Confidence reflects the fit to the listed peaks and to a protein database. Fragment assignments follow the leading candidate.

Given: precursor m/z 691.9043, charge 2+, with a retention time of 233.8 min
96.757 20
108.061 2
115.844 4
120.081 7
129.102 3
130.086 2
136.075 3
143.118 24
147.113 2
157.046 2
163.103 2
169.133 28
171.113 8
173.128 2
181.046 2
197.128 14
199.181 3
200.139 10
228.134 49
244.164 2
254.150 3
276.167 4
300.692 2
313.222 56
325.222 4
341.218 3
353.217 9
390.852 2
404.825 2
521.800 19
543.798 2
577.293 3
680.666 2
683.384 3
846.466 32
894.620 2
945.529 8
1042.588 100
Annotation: y2+ +TR (276.167), y5+ +TAE (577.293), y8+ +GVI (846.466), y9+ +V (945.529), y10+ +P (1042.588), y10++ (521.800), b2+ +LG (171.113), b3+ +G (228.134), b4+ +I (341.218), a2+ (143.118), a3+ (200.139), a4+ (313.222), precursor-NH3++ (683.384), PV-CO internal (169.133), PV internal (197.128), PVG internal (254.150), PVGV internal (353.217)
Plausible peptides:
1. LGGIPVGVITAETR | 99%
PTMs: none; Calculated monoisotopic mass: 1381.7929 Da; Precursor error: +0.8 ppm; Intensity explained: 83%; Order not shown by the fragments: L1-G2, G7-I9, T10-E12, T13-R14

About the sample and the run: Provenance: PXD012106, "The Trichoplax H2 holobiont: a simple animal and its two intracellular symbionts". Species sampled: Trichoplax sp. H2. Recorded for this sample: material: whole animals. Digest: trypsin. Data were collected with HCD fragmentation on Q Exactive.